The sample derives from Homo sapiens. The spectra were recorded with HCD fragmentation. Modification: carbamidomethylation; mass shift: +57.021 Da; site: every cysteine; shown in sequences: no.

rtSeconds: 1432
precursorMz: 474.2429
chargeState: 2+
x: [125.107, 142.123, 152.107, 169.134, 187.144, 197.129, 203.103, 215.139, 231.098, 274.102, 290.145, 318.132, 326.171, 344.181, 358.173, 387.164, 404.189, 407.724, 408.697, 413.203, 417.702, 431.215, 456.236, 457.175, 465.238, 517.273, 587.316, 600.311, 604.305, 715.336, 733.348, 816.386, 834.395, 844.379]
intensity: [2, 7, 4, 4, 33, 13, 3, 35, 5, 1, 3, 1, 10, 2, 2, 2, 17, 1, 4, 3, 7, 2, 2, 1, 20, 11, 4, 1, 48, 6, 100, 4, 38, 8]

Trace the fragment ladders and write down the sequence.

The precursor at m/z 474.2429 with charge 2+ has a neutral mass of 946.471 Da.

The y-ion series, read from the C-terminus, with a start of 19.018 (water plus a proton):
y2 290.145: +271.127 = a gap that fits D + R (order open)
y3 404.189: +114.044 = N
y4 517.273: +113.084 = L/I
y5 604.305: +87.032 = S
y6 733.348: +129.043 = E
y7 834.395: +101.047 = T
MH+ - last y ion: 113.08 = L/I

The b-ion series, read from the N-terminus, with a start of 1.007 (one proton):
b2 215.139: +214.132 = a gap that fits L/I + T (order open)
b3 344.181: +129.042 = E
b4 431.215: +87.034 = S

Sequence with mass gaps: LTESLN[271.127 Da]. Read L as L or I.

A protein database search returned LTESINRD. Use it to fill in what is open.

Gap 271.127 -> RD (271.128)
Whole peptide: calculated 946.472 Da, measured 946.471.

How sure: confident
Peak annotations: 187.144 (a2) | 197.129 (b2-H2O) | 203.103 (internal-TE-CO) | 215.139 (b2) | 231.098 (internal-TE) | 290.145 (y2) | 318.132 (internal-TES) | 326.171 (b3-H2O) | 344.181 (b3) | 358.173 (y6-H2O^2+) | 387.164 (y3-NH3) | 404.189 (y3) | 407.724 (b7^2+) | 408.697 (y7-H2O^2+) | 413.203 (b4-H2O) | 417.702 (y7^2+) | 431.215 (b4) | 465.238 (prec-H2O^2+) | 517.273 (y4) | 604.305 (y5) | 715.336 (y6-H2O) | 733.348 (y6) | 816.386 (y7-H2O) | 834.395 (y7)